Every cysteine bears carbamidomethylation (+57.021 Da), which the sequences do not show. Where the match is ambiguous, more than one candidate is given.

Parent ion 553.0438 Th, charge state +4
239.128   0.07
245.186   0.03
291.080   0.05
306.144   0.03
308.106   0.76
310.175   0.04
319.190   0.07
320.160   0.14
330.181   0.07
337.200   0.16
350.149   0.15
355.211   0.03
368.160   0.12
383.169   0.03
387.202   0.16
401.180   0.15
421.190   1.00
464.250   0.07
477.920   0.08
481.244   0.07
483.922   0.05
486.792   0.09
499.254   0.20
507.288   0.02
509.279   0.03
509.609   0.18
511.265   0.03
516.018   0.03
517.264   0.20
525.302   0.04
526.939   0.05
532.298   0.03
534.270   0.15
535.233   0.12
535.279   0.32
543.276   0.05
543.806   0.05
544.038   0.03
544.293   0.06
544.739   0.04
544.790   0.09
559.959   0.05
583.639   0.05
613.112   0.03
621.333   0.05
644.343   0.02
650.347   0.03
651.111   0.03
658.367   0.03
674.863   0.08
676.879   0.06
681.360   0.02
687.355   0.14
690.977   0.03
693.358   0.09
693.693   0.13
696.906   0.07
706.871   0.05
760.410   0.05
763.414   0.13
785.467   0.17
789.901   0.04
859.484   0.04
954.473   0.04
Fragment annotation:
b13^3+: 483.922
b14^3+: 526.939
y5: 532.298
b15^3+: 559.959
b16^3+: 583.639
b17^3+: 621.333
b18^3+: 650.347
b19^3+: 693.358
b19^3+ M+1: 693.693
y7: 760.410
b14^2+: 789.901
Sequence: IRHRTDAEIAQSAEVALSEL (confidence 0.90)
Modifications: none; Precursor mass error: -1.7 ppm; Cleavages seen: 7 of 19; Neutral mass: 2208.146 Da; Stretches of unproven order: I1-A13

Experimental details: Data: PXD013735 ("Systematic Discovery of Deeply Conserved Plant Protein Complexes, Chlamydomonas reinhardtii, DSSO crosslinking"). The biological source of the sample is Chlamydomonas reinhardtii. Co-fractionation and crosslinking mass spectrometry to discover conserved protein complexes in Chlamydomonas reinhardtii. A native cell extract was separated by size exclusion chromatography. Each fraction was crosslinked with DSSO and digested with trypsin or chymotrypsin, and each digest was run twice. Native lysate fractionated on BioSep SEC-s-4000; fractions crosslinked with 0.5 mM DSSO for 1 h, ultrafiltered, reduced/alkylated, digested with trypsin or chymotrypsin, C18 desalted; Orbitrap Fusion Lumos, 135 min data-dependent MS2 (CID) and MS3 (HCD) crosslink method. Sample conditions: run type: fraction series; strain: UTEX 90; material: whole-cell native extract; treatment: DSSO crosslinking (0.5 mM, 1 hour); extract: size exclusion chromatography fraction of native extract; fraction: SEC fraction 6. enzyme=chymotrypsin. The instrument in this experiment was Orbitrap Fusion Lumos; ions were fragmented by CID.